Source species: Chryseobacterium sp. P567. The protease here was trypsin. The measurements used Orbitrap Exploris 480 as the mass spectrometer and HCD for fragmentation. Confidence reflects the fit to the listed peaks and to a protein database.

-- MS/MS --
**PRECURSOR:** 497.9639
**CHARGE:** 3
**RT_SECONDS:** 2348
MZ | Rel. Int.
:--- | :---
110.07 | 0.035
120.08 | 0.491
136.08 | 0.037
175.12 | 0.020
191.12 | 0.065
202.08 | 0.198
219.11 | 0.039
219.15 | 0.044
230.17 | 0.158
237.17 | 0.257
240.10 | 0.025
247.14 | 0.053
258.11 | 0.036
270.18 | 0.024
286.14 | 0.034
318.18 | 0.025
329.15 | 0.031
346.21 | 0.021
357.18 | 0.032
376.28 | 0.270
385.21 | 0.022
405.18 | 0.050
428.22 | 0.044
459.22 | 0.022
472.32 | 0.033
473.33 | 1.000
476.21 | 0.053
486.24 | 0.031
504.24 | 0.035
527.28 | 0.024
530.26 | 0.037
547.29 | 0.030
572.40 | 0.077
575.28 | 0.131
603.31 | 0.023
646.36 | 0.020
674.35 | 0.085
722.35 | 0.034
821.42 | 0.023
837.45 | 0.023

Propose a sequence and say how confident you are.
FAADAVVFVVPK(+229.16) - confident

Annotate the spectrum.
m/z 120.08: F immonium
m/z 191.12: a2
m/z 219.11: b2
m/z 219.15: internal VF-CO
m/z 230.17: intact tag
m/z 237.17: y2(2+)
m/z 247.14: internal VF
m/z 258.11: internal AAD
m/z 270.18: internal AVV
m/z 286.14: internal DAV
m/z 329.15: internal AADA
m/z 346.21: internal VVF
m/z 357.18: internal ADAV
m/z 376.28: y1
m/z 405.18: b4
m/z 473.33: y2
m/z 476.21: b5
m/z 547.29: a6
m/z 572.40: y3
m/z 575.28: b6
m/z 646.36: a7
m/z 674.35: b7
m/z 821.42: b8